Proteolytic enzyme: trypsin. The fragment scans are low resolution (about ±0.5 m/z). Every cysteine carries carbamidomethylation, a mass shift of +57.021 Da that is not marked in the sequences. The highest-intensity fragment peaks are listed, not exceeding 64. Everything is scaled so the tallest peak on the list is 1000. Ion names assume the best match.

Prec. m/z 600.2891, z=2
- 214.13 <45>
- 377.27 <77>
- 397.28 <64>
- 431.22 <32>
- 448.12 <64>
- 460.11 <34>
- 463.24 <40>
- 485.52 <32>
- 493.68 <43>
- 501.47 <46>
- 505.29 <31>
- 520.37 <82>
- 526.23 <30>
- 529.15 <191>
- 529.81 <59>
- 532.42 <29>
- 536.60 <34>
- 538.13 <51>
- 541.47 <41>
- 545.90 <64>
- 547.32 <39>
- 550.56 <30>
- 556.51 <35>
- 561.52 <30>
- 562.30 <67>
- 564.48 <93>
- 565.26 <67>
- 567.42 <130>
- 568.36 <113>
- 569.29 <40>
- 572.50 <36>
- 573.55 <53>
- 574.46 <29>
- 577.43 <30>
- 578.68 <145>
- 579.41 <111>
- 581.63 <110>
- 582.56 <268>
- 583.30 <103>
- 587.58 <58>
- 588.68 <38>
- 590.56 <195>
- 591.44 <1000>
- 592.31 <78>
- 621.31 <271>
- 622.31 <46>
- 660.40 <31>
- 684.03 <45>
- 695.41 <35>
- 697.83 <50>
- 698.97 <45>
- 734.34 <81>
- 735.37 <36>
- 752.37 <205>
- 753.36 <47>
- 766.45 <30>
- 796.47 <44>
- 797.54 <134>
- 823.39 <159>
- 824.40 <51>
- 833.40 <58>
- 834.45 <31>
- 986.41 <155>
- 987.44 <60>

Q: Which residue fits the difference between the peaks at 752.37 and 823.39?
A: Difference 71.02, in line with alanine (A) (residue mass 71.04).

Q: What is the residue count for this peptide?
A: Number of residues: 12.

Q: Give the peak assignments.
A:
  463.24 y5+
  564.48 y6+
  621.31 y7+
  752.37 y8+
  823.39 y9+
  986.41 y10+
  214.13 b2+
  377.27 b3+
  448.12 b4+
  579.41 b5+
  547.32 y6-NH3+
  734.34 y8-H2O+
  431.22 b4-NH3+
  562.30 b5-NH3+
  591.44 prec-H2O++
  622.31 y7+ isotope
  753.36 y8+ isotope
  987.44 y10+ isotope

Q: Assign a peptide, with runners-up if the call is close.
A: VNYAMGTSSAAK [99%]

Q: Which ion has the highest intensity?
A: Ion prec-H2O++ is the peak at m/z 591.44: the whole peptide after loss of water.

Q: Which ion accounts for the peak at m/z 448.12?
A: m/z 448.12 represents b4+, namely the first 4 residues (VNYA), charge 1+.

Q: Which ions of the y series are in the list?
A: y5, y6, y7, y8, y9 and y10.

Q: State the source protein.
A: Uncharacterized protein (CGI_10027817, K1R961), residues 327 to 338; number of other genes with the same peptide: 2.